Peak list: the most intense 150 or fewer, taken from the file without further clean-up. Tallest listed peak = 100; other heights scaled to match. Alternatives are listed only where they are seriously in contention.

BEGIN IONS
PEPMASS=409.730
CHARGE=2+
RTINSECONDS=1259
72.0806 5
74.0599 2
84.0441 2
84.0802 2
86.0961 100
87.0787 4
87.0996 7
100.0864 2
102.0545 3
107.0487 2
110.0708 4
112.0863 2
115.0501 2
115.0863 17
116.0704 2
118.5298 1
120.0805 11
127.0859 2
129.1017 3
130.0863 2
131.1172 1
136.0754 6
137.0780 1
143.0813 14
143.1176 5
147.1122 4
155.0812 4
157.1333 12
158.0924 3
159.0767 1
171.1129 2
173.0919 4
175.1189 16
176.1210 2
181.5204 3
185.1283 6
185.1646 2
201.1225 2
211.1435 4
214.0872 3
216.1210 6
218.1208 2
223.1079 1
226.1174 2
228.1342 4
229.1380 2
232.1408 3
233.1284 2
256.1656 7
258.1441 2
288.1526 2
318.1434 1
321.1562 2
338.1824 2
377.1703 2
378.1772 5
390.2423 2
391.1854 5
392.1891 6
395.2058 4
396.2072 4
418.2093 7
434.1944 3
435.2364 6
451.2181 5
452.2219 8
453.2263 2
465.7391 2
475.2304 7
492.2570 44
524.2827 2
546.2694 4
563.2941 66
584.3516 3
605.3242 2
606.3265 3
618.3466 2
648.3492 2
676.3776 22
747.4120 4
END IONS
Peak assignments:
mz,ion
175.1189,y1+
338.1824,y2+
435.2364,y3+
492.2570,y4+
563.2941,y5+
676.3776,y6+
747.4120,y7+
143.0813,b2+
256.1656,b3+
158.0924,y1-NH3+
321.1562,y2-NH3+
418.2093,y3-NH3+
475.2304,y4-NH3+
546.2694,y5-NH3+
115.0863,a2+
127.0859,GP-CO internal
155.0812,GP internal
157.1333,AL-CO internal
185.1283,AL internal
226.1174,AGP internal
318.1434,GPY internal
86.0961,imm L/I
112.0863,imm R-NH3
136.0754,imm Y
87.0996,imm L/I iso1
137.0780,imm Y iso1
176.1210,y1+ iso1
Match: AALAGPYR (prob. 0.99)
Bond coverage: 7 of 7
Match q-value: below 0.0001
Source protein: Glycogen debranching enzyme (TGME49_226910, S8EXR5)
Protein positions: 101-108

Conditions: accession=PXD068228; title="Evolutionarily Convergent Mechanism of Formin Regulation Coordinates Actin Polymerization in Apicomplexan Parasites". The sample analysed here came from Toxoplasma gondii ME49. The protein sample was treated with trypsin for digestion. These spectra were measured on Orbitrap Eclipse.